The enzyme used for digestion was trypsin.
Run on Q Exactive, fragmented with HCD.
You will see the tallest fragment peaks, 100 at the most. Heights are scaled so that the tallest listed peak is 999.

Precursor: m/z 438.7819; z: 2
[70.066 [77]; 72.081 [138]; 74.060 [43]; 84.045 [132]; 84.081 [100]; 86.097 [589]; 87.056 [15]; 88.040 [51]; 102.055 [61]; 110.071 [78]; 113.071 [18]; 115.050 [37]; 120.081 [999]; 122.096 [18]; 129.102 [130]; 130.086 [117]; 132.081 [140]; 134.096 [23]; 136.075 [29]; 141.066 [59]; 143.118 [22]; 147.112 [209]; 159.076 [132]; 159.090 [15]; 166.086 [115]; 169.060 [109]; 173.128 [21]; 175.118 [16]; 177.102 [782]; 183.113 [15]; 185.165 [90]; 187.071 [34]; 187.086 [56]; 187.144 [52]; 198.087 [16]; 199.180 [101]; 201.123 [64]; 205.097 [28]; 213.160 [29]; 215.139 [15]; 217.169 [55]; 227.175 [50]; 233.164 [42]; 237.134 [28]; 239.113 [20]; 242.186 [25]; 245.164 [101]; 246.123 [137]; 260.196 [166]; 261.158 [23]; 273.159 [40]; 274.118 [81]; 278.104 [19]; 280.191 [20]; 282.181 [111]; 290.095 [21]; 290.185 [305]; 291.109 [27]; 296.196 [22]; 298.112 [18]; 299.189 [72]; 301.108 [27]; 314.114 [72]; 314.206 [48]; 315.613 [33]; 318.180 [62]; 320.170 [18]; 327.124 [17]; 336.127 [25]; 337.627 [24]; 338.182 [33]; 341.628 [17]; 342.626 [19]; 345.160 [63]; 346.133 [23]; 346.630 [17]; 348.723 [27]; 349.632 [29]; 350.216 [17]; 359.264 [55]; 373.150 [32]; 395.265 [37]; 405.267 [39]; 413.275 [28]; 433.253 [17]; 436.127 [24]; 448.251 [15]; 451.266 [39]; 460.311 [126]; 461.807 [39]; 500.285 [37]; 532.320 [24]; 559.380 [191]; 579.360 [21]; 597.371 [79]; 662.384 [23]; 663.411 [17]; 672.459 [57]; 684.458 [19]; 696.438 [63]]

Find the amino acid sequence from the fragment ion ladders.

Precursor (2+) at m/z 438.7819: neutral mass 875.549 Da.

The y ladder begins at 19.018 (water plus a proton) and is read from the C-terminus:
y1 147.112: +128.094 = K
y2 260.196: +113.084 = L/I
y3 359.264: +99.068 = V
y4 460.311: +101.047 = T
y5 559.380: +99.069 = V
y6 672.459: +113.079 = L/I
MH+ minus the last y ion: 204.10 = F with the terminal +57.02

b fragments, read from the N-terminus, starting with one proton (1.007):
b1 205.097: +204.090 = F with the terminal +57.02
b2 318.180: +113.083 = L/I

The assignment is [Carbamidomethyl]-FLVTVIK, and calculation gives its mass as 875.548 Da. Note that the steps do not separate L from I.

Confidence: fairly high, 85%
Peak annotations: 72.081 is immonium V, 74.060 is immonium T, 84.081 is immonium K-NH3, 86.097 is immonium L/I, 120.081 is immonium F, 129.102 is y1-H2O, 130.086 is y1-NH3, 147.112 is y1, 173.128 is internal VT-CO, 177.102 is a1, 183.113 is internal VT-H2O, 185.165 is internal LV-CO, 201.123 is internal VT, 205.097 is b1, 213.160 is internal LV, 242.186 is y2-H2O, 260.196 is y2, 280.191 is y5++, 290.185 is a2, 296.196 is internal LVT-H2O, 314.206 is internal LVT, 318.180 is b2, 359.264 is y3, 413.275 is internal LVTV, 460.311 is y4, 500.285 is b4-H2O, 559.380 is y5, 672.459 is y6